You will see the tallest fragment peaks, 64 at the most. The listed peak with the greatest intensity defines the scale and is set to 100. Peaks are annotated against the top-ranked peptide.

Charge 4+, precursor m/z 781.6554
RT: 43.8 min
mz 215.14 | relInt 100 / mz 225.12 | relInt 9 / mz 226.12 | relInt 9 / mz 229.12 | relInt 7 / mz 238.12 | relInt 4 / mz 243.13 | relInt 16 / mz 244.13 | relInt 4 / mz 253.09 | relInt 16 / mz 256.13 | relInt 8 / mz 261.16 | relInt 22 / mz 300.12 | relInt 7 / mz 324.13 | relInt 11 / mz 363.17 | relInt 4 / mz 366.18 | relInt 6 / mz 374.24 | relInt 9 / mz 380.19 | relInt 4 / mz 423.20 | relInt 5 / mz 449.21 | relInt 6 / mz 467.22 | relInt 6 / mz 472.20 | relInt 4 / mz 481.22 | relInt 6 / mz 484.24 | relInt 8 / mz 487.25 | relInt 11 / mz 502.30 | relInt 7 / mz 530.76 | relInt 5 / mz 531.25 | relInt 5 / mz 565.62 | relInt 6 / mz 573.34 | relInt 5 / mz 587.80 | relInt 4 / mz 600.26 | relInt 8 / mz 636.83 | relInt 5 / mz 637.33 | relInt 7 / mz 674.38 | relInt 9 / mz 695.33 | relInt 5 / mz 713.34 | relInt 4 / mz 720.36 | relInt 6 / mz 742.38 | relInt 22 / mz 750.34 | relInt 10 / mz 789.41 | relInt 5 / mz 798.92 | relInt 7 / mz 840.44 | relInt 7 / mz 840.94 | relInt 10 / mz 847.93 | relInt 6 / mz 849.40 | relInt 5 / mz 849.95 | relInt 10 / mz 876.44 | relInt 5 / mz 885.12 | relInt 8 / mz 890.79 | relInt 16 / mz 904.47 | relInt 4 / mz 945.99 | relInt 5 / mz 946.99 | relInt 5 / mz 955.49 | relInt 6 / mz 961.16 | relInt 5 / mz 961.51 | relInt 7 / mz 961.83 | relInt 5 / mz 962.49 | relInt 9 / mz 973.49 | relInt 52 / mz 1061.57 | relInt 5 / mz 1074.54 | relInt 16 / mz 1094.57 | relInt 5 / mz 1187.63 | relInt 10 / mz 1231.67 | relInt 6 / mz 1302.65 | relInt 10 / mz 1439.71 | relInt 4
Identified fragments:
261.16 → y2
374.24 → y3
502.30 → y4
573.34 → y5
674.38 → y6
789.41 → y7
876.44 → y8
973.49 → y9
487.25 → y9^2
1187.63 → y11
1439.71 → y13
720.36 → y13^2
890.79 → y25^3
961.16 → y27^3
243.13 → b2
244.13 → y2-17
955.49 → y9-18
225.12 → b2-18
798.92 → b15-17^2
215.14 → a2
229.12 → ID internal
238.12 → PAS-18 internal
253.09 → DH internal
256.13 → PAS internal
300.12 → PSD internal
324.13 → AHD internal
366.18 → IDH internal
380.19 → PNPA internal
423.20 → VAHD internal
467.22 → HDLT internal
472.20 → PSDTA internal
484.24 → PASID internal
600.26 → PSDTAQ internal
Sequences that fit:
- ELPNPASIDHEVIVVAHDLTPSDTAQLNK (prob. 99%)
Modified residues: none
Precursor error: +1.3 ppm
Intensity explained: 64%
Bonds covered: 12 of 28
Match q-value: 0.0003
Measured neutral mass: 3122.592 Da

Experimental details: Enzymatic digestion was performed using trypsin. Peptides were fragmented with HCD and the spectra were recorded on Q Exactive.